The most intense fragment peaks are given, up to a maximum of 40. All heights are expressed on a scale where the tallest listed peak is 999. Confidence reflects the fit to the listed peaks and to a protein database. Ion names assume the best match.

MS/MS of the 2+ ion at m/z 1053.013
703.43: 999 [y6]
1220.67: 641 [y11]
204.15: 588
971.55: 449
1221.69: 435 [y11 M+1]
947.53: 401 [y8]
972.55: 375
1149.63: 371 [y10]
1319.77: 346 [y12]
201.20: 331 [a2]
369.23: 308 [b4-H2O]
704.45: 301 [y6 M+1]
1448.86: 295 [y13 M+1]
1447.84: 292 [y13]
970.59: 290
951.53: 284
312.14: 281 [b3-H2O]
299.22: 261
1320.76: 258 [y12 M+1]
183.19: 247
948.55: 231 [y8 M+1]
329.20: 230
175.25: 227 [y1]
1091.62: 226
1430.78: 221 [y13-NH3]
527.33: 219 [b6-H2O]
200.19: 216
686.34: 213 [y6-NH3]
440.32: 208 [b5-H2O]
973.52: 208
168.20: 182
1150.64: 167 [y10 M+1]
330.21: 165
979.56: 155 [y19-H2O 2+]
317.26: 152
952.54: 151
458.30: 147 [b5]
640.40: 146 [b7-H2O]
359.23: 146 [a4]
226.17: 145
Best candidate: EVTGASIQVASDMLPNSTER
Probability: 0.90
Modifications: none
Molecular formula: C86H145N25O34S
Share of listed intensity explained: 64%
Species: Apis mellifera
Neutral mass: 2104.011 Da

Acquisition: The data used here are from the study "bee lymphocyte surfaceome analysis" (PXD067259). The sample was prepared from Apis mellifera. Sample conditions: material: hemocytes; extract: cell-surface tryptic shaving peptides. Protein digestion was performed with trypsin. Spectra from Orbitrap Exploris 240, fragmentation method HCD. Fragment masses are of low resolution, good to about 0.5 m/z.